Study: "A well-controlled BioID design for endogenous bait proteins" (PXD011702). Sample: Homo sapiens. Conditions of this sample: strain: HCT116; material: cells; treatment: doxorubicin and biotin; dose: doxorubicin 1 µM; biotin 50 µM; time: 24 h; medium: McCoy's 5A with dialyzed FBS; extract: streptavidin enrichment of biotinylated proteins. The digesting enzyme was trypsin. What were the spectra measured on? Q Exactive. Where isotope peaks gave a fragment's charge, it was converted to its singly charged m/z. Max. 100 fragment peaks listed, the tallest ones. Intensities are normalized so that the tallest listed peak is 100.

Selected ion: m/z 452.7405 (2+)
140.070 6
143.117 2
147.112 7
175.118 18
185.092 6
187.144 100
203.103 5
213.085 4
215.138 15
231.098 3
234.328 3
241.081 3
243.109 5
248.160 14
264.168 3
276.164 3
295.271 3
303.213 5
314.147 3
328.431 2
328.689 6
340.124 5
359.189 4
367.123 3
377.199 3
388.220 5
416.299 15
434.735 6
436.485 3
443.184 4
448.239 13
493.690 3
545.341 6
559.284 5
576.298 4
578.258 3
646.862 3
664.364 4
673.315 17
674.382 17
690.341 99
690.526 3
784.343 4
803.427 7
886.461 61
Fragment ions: 147.11 (y1 +K), 248.16 (y2 +T), 377.20 (y3 +E), 448.24 (y4 +A), 576.30 (y5 +Q), 690.34 (y6 +N), 803.43 (y7 +L), 215.14 (b2 +TL), 359.19 (y3-H2O), 673.32 (y6-NH3), 187.14 (a2), 203.10 (int. ET-CO), 213.09 (int. ET-H2O), 231.10 (int. ET), 243.11 (int. NQ), 314.15 (int. NQA)
ID: TLNQAETK (0.99)
Monoisotopic mass: 903.4662 Da
Precursor mass error: +0.3 ppm
Share of listed intensity explained: 59%
Cleavages seen: 7 of 7
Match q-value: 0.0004
From protein: Nucleoprotein TPR (TPR, P12270)
Position in protein: 1482-1489
Precursor neutral mass: 903.466 Da